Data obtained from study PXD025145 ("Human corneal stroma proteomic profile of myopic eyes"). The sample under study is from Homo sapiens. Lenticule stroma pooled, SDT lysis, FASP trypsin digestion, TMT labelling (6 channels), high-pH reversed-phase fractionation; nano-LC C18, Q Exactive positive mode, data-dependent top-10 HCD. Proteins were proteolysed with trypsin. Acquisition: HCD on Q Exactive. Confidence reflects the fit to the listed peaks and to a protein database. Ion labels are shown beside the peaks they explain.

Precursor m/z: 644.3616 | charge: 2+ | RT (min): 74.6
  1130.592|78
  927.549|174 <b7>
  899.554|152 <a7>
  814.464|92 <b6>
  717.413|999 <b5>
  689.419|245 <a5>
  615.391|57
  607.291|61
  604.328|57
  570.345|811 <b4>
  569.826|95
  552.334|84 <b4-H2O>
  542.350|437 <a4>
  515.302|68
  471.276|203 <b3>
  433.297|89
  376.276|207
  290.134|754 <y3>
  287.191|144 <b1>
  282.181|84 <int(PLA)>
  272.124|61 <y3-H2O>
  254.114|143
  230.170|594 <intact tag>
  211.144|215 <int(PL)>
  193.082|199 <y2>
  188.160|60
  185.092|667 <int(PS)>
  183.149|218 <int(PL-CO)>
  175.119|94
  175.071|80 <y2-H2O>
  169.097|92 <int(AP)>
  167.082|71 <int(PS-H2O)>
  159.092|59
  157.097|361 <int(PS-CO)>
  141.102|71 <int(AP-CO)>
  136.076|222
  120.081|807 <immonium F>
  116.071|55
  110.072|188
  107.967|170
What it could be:
1) (tmt)-GPSVFPLAPSS	very high, 99%
Modifications: a TMT 6/10/11-plex tag on the N-terminus; Molecular formula: C57[13C]4H95N12[15N]O17; Monoisotopic mass: 1286.7073 Da; Error: +1.0 ppm; Intensity explained: 82%; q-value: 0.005; Peptide ends: one end was not made by the enzyme